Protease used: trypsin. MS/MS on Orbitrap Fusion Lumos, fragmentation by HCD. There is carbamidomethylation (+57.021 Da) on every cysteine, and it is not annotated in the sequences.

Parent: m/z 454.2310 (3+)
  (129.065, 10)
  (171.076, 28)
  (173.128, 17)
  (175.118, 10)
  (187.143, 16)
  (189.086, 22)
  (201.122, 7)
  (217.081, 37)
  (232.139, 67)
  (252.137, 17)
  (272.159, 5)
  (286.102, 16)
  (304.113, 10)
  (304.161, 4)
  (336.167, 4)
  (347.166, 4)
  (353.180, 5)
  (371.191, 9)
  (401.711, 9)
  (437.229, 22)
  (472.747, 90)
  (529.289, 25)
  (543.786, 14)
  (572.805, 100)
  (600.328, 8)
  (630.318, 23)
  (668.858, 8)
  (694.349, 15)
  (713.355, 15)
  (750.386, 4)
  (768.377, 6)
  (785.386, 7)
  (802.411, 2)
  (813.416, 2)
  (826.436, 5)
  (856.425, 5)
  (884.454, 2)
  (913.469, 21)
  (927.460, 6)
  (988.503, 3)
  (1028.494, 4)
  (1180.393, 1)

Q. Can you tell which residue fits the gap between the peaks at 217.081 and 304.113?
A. Observed 87.032, residue mass 87.032, matched to serine (S).

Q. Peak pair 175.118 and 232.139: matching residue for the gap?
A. The observed gap, 57.021, agrees with the residue mass of glycine (G), 57.021.

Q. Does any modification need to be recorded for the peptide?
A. No.

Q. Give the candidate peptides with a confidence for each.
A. TDSIAAALDRDGR, 99%

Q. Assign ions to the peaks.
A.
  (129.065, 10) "unknown"
  (171.076, 28) "unknown"
  (173.128, 17) "internal-SI-CO"
  (175.118, 10) "y1"
  (187.143, 16) "unknown"
  (189.086, 22) "a2"
  (201.122, 7) "internal-SI"
  (217.081, 37) "b2"
  (232.139, 67) "y2"
  (252.137, 17) "y4++"
  (272.159, 5) "internal-SIA"
  (286.102, 16) "b3-H2O"
  (304.113, 10) "b3"
  (304.161, 4) "unknown"
  (336.167, 4) "unknown"
  (347.166, 4) "y3"
  (353.180, 5) "unknown"
  (371.191, 9) "internal-AALD"
  (401.711, 9) "y7++"
  (437.229, 22) "y8++"
  (472.747, 90) "y9++"
  (529.289, 25) "y10++"
  (543.786, 14) "unknown"
  (572.805, 100) "y11++"
  (600.328, 8) "unknown"
  (630.318, 23) "unknown"
  (668.858, 8) "unknown"
  (694.349, 15) "unknown"
  (713.355, 15) "unknown"
  (750.386, 4) "unknown"
  (768.377, 6) "unknown"
  (785.386, 7) "y7-NH3"
  (802.411, 2) "y7"
  (813.416, 2) "unknown"
  (826.436, 5) "unknown"
  (856.425, 5) "y8-NH3"
  (884.454, 2) "unknown"
  (913.469, 21) "unknown"
  (927.460, 6) "y9-NH3"
  (988.503, 3) "unknown"
  (1028.494, 4) "unknown"
  (1180.393, 1) "unknown"

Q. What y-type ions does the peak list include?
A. y1, y2, y3, y4, y7, y8, y9, y10 and y11.

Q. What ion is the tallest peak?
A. The ion y11++ accounts for m/z 572.805: the last 11 residues (SIAAALDRDGR), charge 2+.

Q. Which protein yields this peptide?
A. Glycerol kinase (glpK, I7GG85), residues 123 to 135.

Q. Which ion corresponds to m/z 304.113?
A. m/z 304.113 is labelled b3, which refers to the first 3 residues (TDS), charge 1+.